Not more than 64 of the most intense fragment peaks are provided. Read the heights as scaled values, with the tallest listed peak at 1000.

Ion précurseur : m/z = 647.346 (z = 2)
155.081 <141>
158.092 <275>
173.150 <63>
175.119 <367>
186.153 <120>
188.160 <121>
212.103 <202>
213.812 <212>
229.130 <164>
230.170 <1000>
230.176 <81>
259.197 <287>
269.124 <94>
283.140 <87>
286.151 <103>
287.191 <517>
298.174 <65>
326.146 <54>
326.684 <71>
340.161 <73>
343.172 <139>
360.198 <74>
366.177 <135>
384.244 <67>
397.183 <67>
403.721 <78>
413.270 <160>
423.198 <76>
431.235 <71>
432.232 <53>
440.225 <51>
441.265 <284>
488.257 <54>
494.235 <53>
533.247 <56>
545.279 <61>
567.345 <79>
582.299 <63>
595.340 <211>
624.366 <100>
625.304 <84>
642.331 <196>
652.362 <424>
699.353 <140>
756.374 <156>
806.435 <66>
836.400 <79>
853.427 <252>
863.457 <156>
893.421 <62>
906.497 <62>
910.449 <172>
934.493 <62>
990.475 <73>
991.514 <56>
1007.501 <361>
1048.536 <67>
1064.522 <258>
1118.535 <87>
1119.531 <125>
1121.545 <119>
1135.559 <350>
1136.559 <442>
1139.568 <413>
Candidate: [TMT6plex]-GPGPGGPGGAGGAR, 99%
Modified residues: a TMT 6/10/11-plex tag on the N-terminus; Chemical formula: C51[13C]4H89N18[15N]O17; Backbone bonds with an ion: 13 of 13; Source protein: Neurogranin (Nrgn, P60761); Organism: Mus musculus; Measured neutral mass: 1292.677 Da; Stretches of unproven order: none
Labelled peaks:
ion	m/z
int. PG	155.081
y1-NH3	158.092
y1	175.119
int. GPG	212.103
y2-NH3	229.130
whole tag	230.170
a1	259.197
int. GPGG	269.124
int. PGGA	283.140
y3-NH3	286.151
b1	287.191
int. PGGAG	340.161
y4-NH3	343.172
y4	360.198
int. PGPGG	366.177
b2	384.244
int. PGGAGG	397.183
a3	413.270
int. PGGPGG	423.198
y5	431.235
b3	441.265
y6	488.257
y7	545.279
a5	567.345
b5	595.340
a6	624.366
y8-NH3	625.304
y8	642.331
b6	652.362
y9	699.353
y10	756.374
b8	806.435
y11-NH3	836.400
y11	853.427
b9	863.457
y12-NH3	893.421
a10	906.497
y12	910.449
b10	934.493
y13-NH3	990.475
b11	991.514
y13	1007.501
b12	1048.536

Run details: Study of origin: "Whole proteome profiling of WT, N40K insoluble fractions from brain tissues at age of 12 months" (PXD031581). Sample species: Mus musculus. Sample conditions: run type: fraction series; material: hippocampus; time: 12 months of age; extract: RIPA-insoluble fraction (8 M urea, 2% SDS); tmt mix: wild type and N40K transgenic; fraction: 28. Protein digestion was performed with trypsin. Instrument: Q Exactive HF, HCD.